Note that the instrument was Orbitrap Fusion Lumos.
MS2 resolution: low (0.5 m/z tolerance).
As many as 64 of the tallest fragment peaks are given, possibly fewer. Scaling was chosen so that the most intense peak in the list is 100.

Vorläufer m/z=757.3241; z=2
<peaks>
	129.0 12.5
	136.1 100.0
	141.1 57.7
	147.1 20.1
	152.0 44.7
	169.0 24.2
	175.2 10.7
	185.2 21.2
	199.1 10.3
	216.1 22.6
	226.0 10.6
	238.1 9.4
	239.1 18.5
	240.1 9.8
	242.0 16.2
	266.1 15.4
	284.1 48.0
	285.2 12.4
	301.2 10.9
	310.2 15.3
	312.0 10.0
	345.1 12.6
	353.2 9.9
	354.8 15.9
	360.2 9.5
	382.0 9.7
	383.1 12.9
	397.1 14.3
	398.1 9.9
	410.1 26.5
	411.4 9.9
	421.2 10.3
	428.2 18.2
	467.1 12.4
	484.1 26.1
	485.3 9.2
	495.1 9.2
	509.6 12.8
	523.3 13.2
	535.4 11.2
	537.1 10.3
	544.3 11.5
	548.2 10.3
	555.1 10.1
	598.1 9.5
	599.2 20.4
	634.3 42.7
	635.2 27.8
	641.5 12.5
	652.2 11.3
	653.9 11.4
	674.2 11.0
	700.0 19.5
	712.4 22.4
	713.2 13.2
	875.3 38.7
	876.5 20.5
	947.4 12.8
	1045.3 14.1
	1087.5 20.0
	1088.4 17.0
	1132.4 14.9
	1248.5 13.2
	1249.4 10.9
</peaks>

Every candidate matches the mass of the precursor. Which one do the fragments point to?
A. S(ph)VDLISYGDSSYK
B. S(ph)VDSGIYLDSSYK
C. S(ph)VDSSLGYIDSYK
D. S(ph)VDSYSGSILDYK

Best fit: B
For the b and y ions, the match counts are 10 for A, 13 for B, 8 for C and 8 for D.

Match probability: 99%
Identified fragments:
y1-18: 129.0
imm. Y: 136.1
y1: 147.1
b2-98: 169.0
a2: 239.1
b3-98: 284.1
y2: 310.2
b3: 382.0
y3: 397.1
b5-98: 428.2
y4-17: 467.1
y4: 484.1
y4 M+1: 485.3
y9^2: 523.3
y5: 599.2
y6: 712.4
y6 M+1: 713.2
y7: 875.3
y7 M+1: 876.5
y9: 1045.3
y10: 1132.4